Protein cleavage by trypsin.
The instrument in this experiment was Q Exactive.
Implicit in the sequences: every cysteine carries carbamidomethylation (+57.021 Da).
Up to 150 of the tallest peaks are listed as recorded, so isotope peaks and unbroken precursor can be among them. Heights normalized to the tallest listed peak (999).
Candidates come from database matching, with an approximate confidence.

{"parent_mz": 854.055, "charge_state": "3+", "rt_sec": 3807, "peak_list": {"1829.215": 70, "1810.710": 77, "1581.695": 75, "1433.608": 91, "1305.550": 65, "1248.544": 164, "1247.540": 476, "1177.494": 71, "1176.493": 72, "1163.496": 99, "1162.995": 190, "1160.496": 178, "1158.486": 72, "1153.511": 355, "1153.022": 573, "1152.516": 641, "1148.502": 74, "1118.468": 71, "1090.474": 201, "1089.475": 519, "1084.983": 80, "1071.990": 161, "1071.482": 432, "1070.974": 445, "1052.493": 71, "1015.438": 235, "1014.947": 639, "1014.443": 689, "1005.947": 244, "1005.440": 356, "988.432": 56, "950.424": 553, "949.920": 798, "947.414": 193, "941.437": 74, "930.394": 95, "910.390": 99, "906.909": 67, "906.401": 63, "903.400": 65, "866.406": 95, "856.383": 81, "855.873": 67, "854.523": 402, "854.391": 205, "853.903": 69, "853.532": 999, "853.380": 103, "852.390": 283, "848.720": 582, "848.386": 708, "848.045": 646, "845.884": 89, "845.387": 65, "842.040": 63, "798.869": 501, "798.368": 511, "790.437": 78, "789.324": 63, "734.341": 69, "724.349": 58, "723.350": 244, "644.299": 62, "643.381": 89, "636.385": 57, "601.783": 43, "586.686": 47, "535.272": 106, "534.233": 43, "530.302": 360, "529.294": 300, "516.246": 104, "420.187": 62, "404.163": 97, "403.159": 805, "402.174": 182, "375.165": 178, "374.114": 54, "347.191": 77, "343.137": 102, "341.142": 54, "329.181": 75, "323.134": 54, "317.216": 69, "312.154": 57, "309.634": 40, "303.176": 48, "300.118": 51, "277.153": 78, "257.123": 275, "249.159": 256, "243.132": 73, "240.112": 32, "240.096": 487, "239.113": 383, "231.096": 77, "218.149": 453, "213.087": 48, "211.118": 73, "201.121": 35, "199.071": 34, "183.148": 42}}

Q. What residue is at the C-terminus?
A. Lysine [K].

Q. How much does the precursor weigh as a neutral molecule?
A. The calculation (m/z − 1.00728) × 3 returns 2559.143 Da.

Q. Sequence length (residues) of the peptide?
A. 22 residues in total.

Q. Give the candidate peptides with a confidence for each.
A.
  QQYLESTDEREESIESTSTEAK, confident, 99%

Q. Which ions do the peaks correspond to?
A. 403.159 b3-NH3, 949.920 y17 2+, 848.386 precursor-H2O 3+ M+1, 1014.443 y18 2+, 848.045 precursor-H2O 3+, 1152.516 y20 2+, 1014.947 y18 2+ M+1, 848.720 precursor-H2O 3+ M+2, 1153.022 y20 2+ M+1, 950.424 y17 2+ M+1, 798.368 y14 2+, 798.869 y14 2+ M+1, 240.096 b2-NH3, 218.149 y2, 1070.974 y19 2+, 1071.482 y19 2+ M+1, 239.113 b2-H2O, 1005.440 y18-H2O 2+, 852.390 y8, 257.123 b2, 249.159 internal-YL-CO, 1005.947 y18-H2O 2+ M+1, 723.350 y7, 947.414 b8-H2O, 1162.995 b20-H2O 2+, 402.174 b3-H2O, 1071.990 y19 2+ M+2, 535.272 y5, 516.246 b4-NH3, 1163.496 b20-H2O 2+ M+1, 910.390 b15-H2O 2+, 404.163 b3-NH3 M+1, 845.884 b14-H2O 2+, 277.153 internal-YL, 347.191 y3, 231.096 internal-TE, 329.181 y3-H2O, 243.132 internal-LE, 906.909 y16 2+ M+1, 906.401 y16 2+, 644.299 b5-H2O, 420.187 b3, 724.349 y7 M+1, 213.087 internal-TE-H2O, 201.121 y2-NH3

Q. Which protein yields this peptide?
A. PEX11C (MEDL_8084, A0A8S3QC93), residues 151 to 172.

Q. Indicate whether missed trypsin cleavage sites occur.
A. 1, on the C-terminal side of R10.

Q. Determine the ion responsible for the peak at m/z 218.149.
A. At m/z 218.149: y2, corresponding to the last 2 residues (AK), charge 1+.